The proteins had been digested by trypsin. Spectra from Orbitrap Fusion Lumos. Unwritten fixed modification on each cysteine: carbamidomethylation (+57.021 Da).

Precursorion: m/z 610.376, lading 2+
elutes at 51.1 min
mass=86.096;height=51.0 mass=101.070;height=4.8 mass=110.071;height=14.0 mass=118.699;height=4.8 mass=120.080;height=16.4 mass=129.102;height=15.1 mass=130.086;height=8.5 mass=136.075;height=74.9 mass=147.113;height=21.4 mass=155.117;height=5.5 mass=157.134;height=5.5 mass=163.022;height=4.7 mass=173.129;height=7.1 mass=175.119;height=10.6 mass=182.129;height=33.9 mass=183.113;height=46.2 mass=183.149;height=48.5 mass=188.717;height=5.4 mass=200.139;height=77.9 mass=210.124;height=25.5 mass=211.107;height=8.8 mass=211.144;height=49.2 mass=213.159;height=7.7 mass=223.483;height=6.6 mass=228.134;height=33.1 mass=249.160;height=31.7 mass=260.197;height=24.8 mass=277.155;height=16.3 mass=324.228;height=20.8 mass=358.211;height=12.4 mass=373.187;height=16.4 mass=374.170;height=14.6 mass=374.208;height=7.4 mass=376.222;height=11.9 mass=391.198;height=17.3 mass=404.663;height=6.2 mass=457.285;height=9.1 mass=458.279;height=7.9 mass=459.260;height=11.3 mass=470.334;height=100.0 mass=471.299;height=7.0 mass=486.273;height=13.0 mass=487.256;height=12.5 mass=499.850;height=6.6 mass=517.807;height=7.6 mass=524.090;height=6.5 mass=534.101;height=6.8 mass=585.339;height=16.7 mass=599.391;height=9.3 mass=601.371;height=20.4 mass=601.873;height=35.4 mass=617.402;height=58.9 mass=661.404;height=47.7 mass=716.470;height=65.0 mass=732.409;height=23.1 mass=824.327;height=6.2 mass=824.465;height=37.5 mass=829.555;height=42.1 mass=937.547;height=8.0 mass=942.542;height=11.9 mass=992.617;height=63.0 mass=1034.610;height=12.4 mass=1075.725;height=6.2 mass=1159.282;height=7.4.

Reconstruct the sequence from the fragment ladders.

Given a precursor m/z of 610.376 and a charge of 2+, the neutral mass equals 1218.737 Da.

y series, read from the C-terminus, beginning at water plus a proton (19.018):
y1 147.113: +128.095 = K
y2 260.197: +113.084 = L/I
y4 470.334: +210.137 = perhaps L/I + P (order unknown)
y5 617.402: +147.068 = F
y6 716.470: +99.068 = V
y7 829.555: +113.085 = L/I
y8 992.617: +163.062 = Y
Mass difference, last y ion to MH+: 227.13 = perhaps A + R, or L/I + N, or Q + V (order unknown)

For the b series, read from the N-terminus and start from a proton (1.007):
b2 228.134: +227.127 = perhaps A + R, or L/I + N, or Q + V (order unknown)
b3 391.198: +163.064 = Y

So far the sequence reads {227.127}YLVF{210.137}LK, with masses in place of the unread parts. L = Leu or Ile.

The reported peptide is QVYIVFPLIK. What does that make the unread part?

227.127 = QV (calculated 227.127)
210.137 = PL (calculated 210.137)
Total: 1218.738 Da calculated, 1218.737 Da from the precursor.

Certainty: 0.99
Peak labels: y4 470.334, a2 200.139, imm. Y 136.075, y6 716.470, y8 992.617, y5 617.402, imm. L/I 86.096, int PL 211.144, int PL-CO 183.149, y7 829.555, b2 228.134, int YI-CO 249.160, b2-H2O 210.124, y2 260.197, b6-H2O 732.409, y1 147.113, int PLI 324.228, precursor-H2O++ 601.371, b3 391.198, b5-H2O 585.339, b3-H2O 373.187, imm. F 120.080, int YI 277.155, y1-H2O 129.102, b3-NH3 374.170, b4-H2O 486.273, b4-NH3 487.256, int FPL 358.211, b8-H2O 942.542, int VYI 376.222, b2-NH3 211.107, y1-NH3 130.086, int IV 213.159, int FPLI 471.299, a1 101.070
Probable second peptide in the scan: IAPIYPLYLR/2 at m/z 609.87, with y1 175.119, y5 661.404, y6 824.465, y7 937.547, y8 1034.610